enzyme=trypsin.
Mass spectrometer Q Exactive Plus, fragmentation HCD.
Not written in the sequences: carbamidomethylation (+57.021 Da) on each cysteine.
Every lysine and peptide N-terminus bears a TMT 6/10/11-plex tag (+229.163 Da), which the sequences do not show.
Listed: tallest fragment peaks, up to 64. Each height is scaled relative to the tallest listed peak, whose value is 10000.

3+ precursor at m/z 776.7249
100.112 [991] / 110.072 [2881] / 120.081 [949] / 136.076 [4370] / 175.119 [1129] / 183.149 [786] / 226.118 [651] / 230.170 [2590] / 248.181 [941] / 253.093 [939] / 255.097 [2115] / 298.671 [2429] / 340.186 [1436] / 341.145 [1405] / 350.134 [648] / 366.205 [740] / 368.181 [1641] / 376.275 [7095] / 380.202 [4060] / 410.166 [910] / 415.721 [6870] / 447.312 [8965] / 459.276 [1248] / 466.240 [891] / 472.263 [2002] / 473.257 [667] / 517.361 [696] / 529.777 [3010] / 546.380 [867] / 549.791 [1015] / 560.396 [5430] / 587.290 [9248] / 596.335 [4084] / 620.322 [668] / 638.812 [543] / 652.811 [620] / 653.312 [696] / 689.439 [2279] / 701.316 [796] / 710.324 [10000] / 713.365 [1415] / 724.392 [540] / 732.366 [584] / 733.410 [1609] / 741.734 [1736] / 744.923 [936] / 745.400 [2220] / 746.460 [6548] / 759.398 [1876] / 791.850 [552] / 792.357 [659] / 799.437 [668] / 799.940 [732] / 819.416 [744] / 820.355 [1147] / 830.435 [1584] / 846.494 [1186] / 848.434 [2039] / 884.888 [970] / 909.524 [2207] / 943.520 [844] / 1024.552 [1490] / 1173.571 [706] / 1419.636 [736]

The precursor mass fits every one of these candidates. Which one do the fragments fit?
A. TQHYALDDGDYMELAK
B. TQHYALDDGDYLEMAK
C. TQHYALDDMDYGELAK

The answer is C. How many b and y ions does each candidate match? 19 for A, 15 for B and 24 for C.

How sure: high
Explained peaks: y1 +K = 376.275, y2 +A = 447.312, y3 +L = 560.396, y4 +E = 689.439, y5 +G = 746.460, y6 +Y = 909.524, y7 +D = 1024.552, b2 +TQ = 459.276, b3 +H = 596.335, b3++ = 298.671, b4 +Y = 759.398, b4++ = 380.202, b5 +A = 830.435, b5++ = 415.721, b6 +L = 943.520, b6++ = 472.263, b7++ +D = 529.777, b8 +D = 1173.571, b8++ = 587.290, b9++ +M = 652.811, b10 +D = 1419.636, b10++ = 710.324, b11++ +Y = 791.850, b13++ +GE = 884.888, b10-H2O++ = 701.316, YGE internal = 350.134, immonium H = 110.072, immonium Y = 136.076, whole tag = 230.170, b9++ M+1 = 653.312, b11++ M+1 = 792.357